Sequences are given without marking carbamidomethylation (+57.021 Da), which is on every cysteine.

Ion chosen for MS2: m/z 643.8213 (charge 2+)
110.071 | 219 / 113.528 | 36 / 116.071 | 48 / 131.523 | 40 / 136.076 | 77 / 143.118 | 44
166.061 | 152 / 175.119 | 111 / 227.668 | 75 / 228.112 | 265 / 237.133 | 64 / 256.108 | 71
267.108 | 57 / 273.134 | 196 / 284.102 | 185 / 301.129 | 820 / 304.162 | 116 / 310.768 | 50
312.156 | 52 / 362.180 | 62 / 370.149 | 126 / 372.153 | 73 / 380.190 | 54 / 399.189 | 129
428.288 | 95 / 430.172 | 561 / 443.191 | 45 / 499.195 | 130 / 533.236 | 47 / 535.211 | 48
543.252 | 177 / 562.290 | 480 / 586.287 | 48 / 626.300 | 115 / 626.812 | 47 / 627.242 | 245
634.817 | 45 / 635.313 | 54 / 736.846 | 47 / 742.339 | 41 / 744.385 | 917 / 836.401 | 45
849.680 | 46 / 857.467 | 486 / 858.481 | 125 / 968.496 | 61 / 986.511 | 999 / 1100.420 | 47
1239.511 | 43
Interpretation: YHELPTLEER, probability 99%
Precursor mass error: -1.7 ppm
Matched intensity: 68%
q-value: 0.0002
Measured neutral mass: 1285.628 Da
Annotated peaks:
ion	m/z
imm(H)	110.071
imm(Y)	136.076
y1	175.119
internal HE	267.108
a2	273.134
b2	301.129
y2	304.162
b6-H2O++	362.180
internal HEL	380.190
b3	430.172
b4	543.252
y9++	562.290
parent-H2O++	634.817
parent-NH3++	635.313
y6	744.385
y7	857.467
y8-H2O	968.496
y8	986.511

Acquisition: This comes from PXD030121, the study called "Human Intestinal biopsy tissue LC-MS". Species sampled: Homo sapiens. Proteomic analysis of colon biopsy tissue from ulcerative colitis patients, comparing responders and non-responders to infliximab, and severe versus mild disease without infliximab history. The aim is to identify candidate drug targets and predictors of non-response to infliximab. Cleavage enzyme: trypsin. Recorded with HCD fragmentation (instrument: Orbitrap Exploris 480).